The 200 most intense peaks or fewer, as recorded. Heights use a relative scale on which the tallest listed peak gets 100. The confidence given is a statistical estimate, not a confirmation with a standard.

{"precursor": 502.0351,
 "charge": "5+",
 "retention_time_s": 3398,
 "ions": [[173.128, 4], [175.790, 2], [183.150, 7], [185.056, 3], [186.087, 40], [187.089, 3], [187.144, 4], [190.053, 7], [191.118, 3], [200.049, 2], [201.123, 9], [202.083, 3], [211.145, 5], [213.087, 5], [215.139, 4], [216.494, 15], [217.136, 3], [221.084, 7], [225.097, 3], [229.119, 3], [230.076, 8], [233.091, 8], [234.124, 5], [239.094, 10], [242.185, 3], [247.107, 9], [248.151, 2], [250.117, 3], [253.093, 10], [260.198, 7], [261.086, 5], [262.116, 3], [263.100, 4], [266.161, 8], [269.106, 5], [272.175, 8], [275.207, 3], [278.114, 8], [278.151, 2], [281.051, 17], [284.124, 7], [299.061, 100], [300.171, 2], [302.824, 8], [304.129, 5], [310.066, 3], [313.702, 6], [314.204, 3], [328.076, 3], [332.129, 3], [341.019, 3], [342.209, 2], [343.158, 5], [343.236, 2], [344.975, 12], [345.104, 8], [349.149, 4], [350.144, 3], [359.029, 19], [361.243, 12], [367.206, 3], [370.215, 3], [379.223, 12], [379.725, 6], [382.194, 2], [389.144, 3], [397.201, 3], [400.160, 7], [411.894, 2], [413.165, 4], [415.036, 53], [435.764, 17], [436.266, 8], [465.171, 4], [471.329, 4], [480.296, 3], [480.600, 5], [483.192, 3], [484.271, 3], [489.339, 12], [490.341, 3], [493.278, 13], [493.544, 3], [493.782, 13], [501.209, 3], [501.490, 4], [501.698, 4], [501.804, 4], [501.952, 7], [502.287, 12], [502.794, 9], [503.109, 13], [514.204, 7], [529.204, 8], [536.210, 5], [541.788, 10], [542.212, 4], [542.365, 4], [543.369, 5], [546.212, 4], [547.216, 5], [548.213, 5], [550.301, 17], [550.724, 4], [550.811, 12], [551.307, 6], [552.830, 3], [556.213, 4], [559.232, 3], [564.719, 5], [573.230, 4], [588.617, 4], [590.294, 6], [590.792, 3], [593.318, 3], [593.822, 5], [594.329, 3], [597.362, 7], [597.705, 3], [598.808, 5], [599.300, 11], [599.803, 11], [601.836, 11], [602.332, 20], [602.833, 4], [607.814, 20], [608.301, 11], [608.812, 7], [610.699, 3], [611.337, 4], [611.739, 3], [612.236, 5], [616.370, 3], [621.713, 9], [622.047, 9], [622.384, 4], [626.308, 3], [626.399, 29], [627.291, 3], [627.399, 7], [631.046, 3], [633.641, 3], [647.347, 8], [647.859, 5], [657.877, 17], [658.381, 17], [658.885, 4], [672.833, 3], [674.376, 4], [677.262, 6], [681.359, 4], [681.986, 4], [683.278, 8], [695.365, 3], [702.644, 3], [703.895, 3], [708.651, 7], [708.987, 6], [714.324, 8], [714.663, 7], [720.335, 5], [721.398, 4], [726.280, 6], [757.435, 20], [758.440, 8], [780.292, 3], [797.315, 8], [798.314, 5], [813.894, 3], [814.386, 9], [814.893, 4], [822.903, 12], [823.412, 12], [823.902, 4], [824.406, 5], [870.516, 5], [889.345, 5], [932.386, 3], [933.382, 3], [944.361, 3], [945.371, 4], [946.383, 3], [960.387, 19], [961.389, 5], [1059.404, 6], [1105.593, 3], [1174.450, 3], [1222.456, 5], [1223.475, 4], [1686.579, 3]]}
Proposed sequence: GQYNFDHPDAFDNDLMHKTLK
Estimated probability: 0.99
Mods: none
Formula: C111H160N30O35S
Share of listed intensity explained: 31%
Cleavages seen: 14 of 20
Organism: Mus musculus
Precursor neutral mass: 2505.139 Da
Order not shown by the fragments: G1-Q2, F5-H7, P8-A10, L20-K21
Explained peaks: 186.087 (b(2)); 187.089 (b(2) 13C); 242.185 (y(2)-H2O); 260.198 (y(2)); 284.124 (int PDA); 313.702 (y(5)++); 314.204 (y(5)++ 13C); 332.129 (b(3)-NH3); 343.158 (int NDL); 343.236 (y(3)-H2O); 345.104 (int DND); 349.149 (b(3)); 350.144 (int DHP); 361.243 (y(3)); 367.206 (y(9)+++); 370.215 (y(6)-H2O++); 379.223 (y(6)++); 379.725 (y(6)++ 13C); 397.201 (int MHK); 400.160 (int FDH); 435.764 (y(7)++); 436.266 (y(7)++ 13C); 465.171 (int DHPD); 471.329 (y(4)-H2O); 484.271 (y(8)-H2O++); 489.339 (y(4)); 490.341 (y(4) 13C); 493.278 (y(8)++); 493.782 (y(8)++ 13C); 514.204 (int NFDH); 529.204 (b(9)-NH3++); 541.788 (y(9)-NH3++); 550.301 (y(9)++); 564.719 (b(10)-NH3++); 573.230 (b(10)++); 598.808 (y(10)-H2O++); 599.300 (y(10)-NH3++); 599.803 (y(10)-NH3++ 13C); 607.814 (y(10)++); 626.399 (y(5)); 627.291 (parent++++); 627.399 (y(5) 13C); 672.833 (y(11)-NH3++); 681.986 (y(17)+++); 757.435 (y(6)); 758.440 (y(6) 13C); 813.894 (y(14)-H2O++); 814.386 (y(14)-NH3++); 814.893 (y(14)-NH3++ 13C); 822.903 (y(14)++); 870.516 (y(7))

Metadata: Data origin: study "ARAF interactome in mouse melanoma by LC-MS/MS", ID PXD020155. The material is from Mus musculus. The sample: strain: NRAS-mutated mouse melanoma cells; material: cultured melanoma cells; medium: HAM F-12 with 10% fetal bovine serum; extract: anti-ARAF immunoprecipitation, on-bead tryptic digest. Protein digestion was performed with trypsin. The mass spectrometer used was Q Exactive HF-X, with HCD as the fragmentation method.